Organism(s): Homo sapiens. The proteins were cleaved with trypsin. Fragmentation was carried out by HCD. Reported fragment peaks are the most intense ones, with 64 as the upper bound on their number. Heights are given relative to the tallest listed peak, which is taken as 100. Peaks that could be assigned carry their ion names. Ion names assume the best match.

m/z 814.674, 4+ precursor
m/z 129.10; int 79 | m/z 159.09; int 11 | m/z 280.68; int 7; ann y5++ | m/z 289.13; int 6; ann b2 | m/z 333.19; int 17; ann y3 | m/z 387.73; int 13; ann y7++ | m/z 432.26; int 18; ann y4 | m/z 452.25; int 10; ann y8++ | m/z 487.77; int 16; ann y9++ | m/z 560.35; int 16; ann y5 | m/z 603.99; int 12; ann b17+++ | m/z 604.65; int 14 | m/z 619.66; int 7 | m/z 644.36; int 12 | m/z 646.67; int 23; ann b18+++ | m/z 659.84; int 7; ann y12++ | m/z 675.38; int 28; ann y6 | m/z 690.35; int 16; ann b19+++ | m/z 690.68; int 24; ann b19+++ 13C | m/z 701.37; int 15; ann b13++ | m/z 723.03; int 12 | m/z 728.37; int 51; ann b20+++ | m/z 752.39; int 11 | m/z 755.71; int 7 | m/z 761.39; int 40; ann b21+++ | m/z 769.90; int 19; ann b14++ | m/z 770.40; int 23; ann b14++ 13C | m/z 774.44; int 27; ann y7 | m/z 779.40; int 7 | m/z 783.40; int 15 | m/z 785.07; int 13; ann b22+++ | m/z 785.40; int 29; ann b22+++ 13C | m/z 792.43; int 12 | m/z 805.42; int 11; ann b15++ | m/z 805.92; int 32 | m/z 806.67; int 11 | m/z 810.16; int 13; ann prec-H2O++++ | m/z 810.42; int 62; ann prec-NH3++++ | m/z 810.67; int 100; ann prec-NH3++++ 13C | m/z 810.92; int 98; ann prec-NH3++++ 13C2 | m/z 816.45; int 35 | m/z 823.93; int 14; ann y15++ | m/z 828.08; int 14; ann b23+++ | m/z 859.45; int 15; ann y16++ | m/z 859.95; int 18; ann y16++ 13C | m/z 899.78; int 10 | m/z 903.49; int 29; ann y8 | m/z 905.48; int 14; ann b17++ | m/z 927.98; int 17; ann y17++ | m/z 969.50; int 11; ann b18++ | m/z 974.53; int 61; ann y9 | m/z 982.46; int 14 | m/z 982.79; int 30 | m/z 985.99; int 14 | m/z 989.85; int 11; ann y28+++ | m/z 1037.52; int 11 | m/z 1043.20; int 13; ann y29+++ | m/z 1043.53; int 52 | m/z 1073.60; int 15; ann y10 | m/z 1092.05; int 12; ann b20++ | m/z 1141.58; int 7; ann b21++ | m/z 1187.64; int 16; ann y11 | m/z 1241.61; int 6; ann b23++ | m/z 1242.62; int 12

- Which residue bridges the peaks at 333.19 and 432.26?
  Gap of 99.07 observed, consistent with residue mass 99.07 for valine (V).

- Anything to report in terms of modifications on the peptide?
  Yes, this peptide carries carbamidomethylation on C2.

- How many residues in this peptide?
  30 residues in total.

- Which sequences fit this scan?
  KC[+57.0215]SASNRIIGAKDHASIQMNVAEVDKVTGR - 0.99

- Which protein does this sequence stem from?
  Small ribosomal subunit protein eS21 (RPS21, P63220), residues 16 to 45.

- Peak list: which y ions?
  y3, y4, y5, y6, y7, y8, y9, y10, y11, y12, y15, y16, y17, y28 and y29.